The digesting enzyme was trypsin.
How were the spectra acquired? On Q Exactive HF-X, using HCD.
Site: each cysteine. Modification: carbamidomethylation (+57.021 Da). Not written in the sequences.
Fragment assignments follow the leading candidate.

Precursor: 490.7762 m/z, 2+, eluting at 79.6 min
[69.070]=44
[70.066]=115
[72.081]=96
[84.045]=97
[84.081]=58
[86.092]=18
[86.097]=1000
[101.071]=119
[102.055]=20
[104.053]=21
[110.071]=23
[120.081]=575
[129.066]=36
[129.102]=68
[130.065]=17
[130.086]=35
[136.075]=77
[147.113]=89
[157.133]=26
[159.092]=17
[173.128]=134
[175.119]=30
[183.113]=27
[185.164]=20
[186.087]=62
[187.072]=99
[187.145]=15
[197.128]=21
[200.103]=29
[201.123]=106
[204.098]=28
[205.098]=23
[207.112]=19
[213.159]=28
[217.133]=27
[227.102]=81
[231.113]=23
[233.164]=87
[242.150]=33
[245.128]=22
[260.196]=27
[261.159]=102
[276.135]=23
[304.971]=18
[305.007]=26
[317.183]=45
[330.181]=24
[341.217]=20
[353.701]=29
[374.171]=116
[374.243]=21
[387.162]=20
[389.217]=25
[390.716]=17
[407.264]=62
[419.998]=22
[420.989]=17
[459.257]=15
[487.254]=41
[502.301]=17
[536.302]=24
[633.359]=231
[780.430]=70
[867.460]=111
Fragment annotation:
imm(P): 70.066
imm(E-H2O): 84.045
imm(K-NH3): 84.081
imm(L/I): 86.097
imm(E): 102.055
imm(F): 120.081
y1-H2O: 129.102
y1-NH3: 130.086
y1: 147.113
a2: 173.128
b2-H2O: 183.113
b2: 201.123
internal FP-CO: 217.133
internal PE: 227.102
internal FL-CO: 233.164
internal FP: 245.128
y2: 260.196
internal FL: 261.159
y5 2+: 317.183
b3-H2O: 330.181
internal FPE: 374.171
y6 2+: 390.716
y3: 407.264
internal PEFL: 487.254
y4: 536.302
y5: 633.359
y6: 780.430
y7: 867.460
Peptide: ISFPEFLK (prob. 99%)
Mods: none | Calculated monoisotopic mass: 979.5379 Da | Mass error: -0.0 ppm | Bond coverage: 7 of 7 | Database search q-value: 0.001 | Precursor neutral mass: 979.538 Da